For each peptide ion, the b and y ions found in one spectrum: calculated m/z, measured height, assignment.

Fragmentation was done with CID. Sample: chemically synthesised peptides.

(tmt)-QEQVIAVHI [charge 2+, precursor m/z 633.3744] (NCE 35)
(269.161,290) y2;
(358.229,60) b1;
(368.229,50) y3;
(439.266,60) y4;
(487.271,40) b2;
(552.350,30) y5;
(567.827,599) b8^2;
(615.330,120) b3;
(714.398,170) b4;
(779.477,10) y7;
(827.482,180) b5;
(898.520,390) b6;
(997.588,999) b7

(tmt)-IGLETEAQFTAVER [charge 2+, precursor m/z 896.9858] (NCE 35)
(304.162,22) y2;
(343.254,415) b1;
(400.276,337) b2;
(403.230,67) y3;
(474.267,90) y4;
(513.360,348) b3;
(525.764,22) y9^2;
(575.315,180) y5;
(576.288,56) y10^2;
(640.810,34) y11^2;
(642.402,819) b4;
(697.352,11) y12^2;
(722.383,225) y6;
(725.862,90) y13^2;
(743.450,270) b5;
(850.442,270) y7;
(872.493,977) b6;
(921.479,831) y8;
(943.530,460) b7;
(1050.521,292) y9;
(1071.588,471) b8;
(1151.569,864) y10;
(1218.657,225) b9;
(1280.612,494) y11;
(1319.704,168) b10;
(1390.742,146) b11;
(1393.696,236) y12;
(1450.717,999) y13;
(1489.810,168) b12;
(1618.853,337) b13

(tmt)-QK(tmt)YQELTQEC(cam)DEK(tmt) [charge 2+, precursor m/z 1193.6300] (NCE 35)
(358.229,30) b1;
(376.276,160) y1;
(505.318,919) y2;
(519.242,10) y6^2;
(620.345,100) y3;
(624.871,40) b6^2;
(675.395,20) b7^2;
(715.487,220) b2;
(739.424,40) b8^2;
(780.376,410) y4;
(803.946,60) b9^2;
(878.550,270) b3;
(883.961,20) b10^2;
(909.419,310) y5;
(941.474,350) b11^2;
(1005.996,140) b12^2;
(1006.609,490) b4;
(1015.019,290) y12^2;
(1037.477,240) y6;
(1135.651,799) b5;
(1138.525,589) y7;
(1248.735,450) b6;
(1251.609,480) y8;
(1349.783,240) b7;
(1380.651,270) y9;
(1477.842,240) b8;
(1508.710,180) y10;
(1606.884,360) b9;
(1671.773,290) y11;
(1766.915,70) b10;
(1881.942,999) b11